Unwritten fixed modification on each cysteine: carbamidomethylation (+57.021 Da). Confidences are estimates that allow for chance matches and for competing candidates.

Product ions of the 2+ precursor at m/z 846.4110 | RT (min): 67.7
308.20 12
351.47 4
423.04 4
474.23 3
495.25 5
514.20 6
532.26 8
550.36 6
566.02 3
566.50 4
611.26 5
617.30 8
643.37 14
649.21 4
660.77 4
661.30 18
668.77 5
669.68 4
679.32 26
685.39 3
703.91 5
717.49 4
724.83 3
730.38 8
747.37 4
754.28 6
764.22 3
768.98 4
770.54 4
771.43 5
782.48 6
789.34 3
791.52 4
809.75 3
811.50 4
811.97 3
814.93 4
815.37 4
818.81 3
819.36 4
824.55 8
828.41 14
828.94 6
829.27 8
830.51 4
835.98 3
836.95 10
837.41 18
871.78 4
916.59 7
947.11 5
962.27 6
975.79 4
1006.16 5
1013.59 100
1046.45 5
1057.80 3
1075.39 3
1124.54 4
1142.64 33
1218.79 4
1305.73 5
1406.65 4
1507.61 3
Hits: {"AITTYEPGELEGQAGR": "high"}
Modified residues: none
Formula: C72H114N20O27
Calculated monoisotopic mass: 1690.8162 Da
Precursor error: -5.2 ppm
Share of listed intensity explained: 51%
Bond coverage: 7 of 15
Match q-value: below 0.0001
Protein: Uncharacterized protein (AB1Y20_001276, A0AB34KB69)
Protein positions: 533-548
Organism: Prymnesium parvum
Ions assigned: 532.26 b5-H2O, 550.36 b5, 617.30 y6, 661.30 b6-H2O, 679.32 b6, 703.91 y13++, 730.38 y7, 815.37 b8-H2O, 837.41 precursor-H2O++, 916.59 y9, 1013.59 y10, 1124.54 y11-H2O, 1142.64 y11, 1305.73 y12, 1406.65 y13

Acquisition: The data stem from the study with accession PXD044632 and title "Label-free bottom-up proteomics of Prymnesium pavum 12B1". The biological material was derived from Prymnesium parvum. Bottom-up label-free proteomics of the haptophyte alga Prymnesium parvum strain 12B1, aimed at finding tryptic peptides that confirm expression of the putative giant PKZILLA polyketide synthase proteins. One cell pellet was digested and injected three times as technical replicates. Conditions of this sample: strain: 12B1; material: lyophilized cell pellet; extract: tryptic peptides (urea/SDS lysate). Digest: trypsin. Fragmentation was carried out by CID, with Orbitrap Fusion as the instrument. MS2 resolution: low (0.5 m/z tolerance).